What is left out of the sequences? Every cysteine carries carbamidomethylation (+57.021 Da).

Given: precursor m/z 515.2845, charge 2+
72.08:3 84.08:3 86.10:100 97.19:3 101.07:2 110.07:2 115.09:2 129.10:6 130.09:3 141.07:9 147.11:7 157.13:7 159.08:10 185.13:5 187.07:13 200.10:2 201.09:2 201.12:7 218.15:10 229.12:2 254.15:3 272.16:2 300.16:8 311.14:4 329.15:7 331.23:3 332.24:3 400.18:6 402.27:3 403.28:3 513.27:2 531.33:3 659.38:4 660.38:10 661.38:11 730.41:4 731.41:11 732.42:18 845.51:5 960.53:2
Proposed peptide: ADLAEQAIAK
Certainty: 0.99
PTMs: none | Calculated monoisotopic mass: 1028.5502 Da | Cleavages seen: 7 of 9 | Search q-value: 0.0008 | Precursor neutral mass: 1028.554 Da | Order not fixed by the main ion series: A1-D2, E5-Q6
Interpreted peaks:
ion	m/z
Imm-K-17	84.08
Imm-L/I	86.10
Imm-Q	101.07
y(1)-18	129.10
y(1)-17	130.09
y(1)	147.11
internal LA-28	157.13
a(2)	159.08
internal LA	185.13
b(2)	187.07
internal QA	200.10
internal AE	201.09
y(2)-17	201.12
y(2)	218.15
internal DL	229.12
a(3)	272.16
b(3)	300.16
internal AEQ-18	311.14
internal AEQ	329.15
y(3)	331.23
internal AEQA	400.18
y(4)	402.27
y(6)	659.38
y(7)	730.41

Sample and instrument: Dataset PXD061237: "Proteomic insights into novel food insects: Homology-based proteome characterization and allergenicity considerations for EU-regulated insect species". Six edible insect species were profiled by nanoflow LC-MS/MS to build homology-based protein databases and detect allergens. The design compares species rather than treatments. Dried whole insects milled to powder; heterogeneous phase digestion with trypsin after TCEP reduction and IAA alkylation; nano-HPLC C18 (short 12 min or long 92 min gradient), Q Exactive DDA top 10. Digestion: trypsin. The instrument was Q Exactive HF.